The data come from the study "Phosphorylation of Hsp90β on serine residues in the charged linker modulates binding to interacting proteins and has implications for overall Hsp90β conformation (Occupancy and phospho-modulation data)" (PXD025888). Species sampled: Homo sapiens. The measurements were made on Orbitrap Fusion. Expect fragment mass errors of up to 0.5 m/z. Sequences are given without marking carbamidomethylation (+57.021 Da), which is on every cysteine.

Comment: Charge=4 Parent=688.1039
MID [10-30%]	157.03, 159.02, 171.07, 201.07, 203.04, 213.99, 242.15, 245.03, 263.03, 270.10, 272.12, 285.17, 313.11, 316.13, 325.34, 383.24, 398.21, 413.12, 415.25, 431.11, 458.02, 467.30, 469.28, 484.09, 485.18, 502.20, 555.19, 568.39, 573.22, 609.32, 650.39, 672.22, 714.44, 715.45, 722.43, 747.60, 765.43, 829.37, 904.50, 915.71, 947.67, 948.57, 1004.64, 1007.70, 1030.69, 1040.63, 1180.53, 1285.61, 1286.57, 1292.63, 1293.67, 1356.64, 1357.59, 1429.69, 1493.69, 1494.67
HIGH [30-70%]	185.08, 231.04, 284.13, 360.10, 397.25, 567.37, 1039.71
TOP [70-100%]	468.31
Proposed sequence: DDEAAAVALSSLIHALDDLDM[+15.9949]VAIVR[+10.0083] [near certain]
Molecular formula: C111[13C]6H195N27[15N]4O42S; Mass error: -0.5 ppm; Explained intensity: 59%; Protein: X-ray repair cross-complementing protein 5 (XRCC5, P13010); Organism: Homo sapiens
Interpreted peaks:
m/z 185.08: y1
m/z 203.04: a2
m/z 231.04: b2
m/z 284.13: y2
m/z 360.10: b3
m/z 397.25: y3
m/z 398.21: y3 iso1
m/z 413.12: b4-H2O
m/z 415.25: y7++
m/z 431.11: b4
m/z 468.31: y4
m/z 469.28: y4 iso1
m/z 484.09: b5-H2O
m/z 502.20: b5
m/z 555.19: b6-H2O
m/z 567.37: y5
m/z 568.39: y5 iso1
m/z 573.22: b6
m/z 672.22: b7
m/z 714.44: y6
m/z 747.60: y13++
m/z 829.37: y7
m/z 947.67: y17++
m/z 1039.71: y19++
m/z 1285.61: y11
m/z 1286.57: y11 iso1
m/z 1356.64: y12
m/z 1357.59: y12 iso1
m/z 1493.69: y13
m/z 1494.67: y13 iso1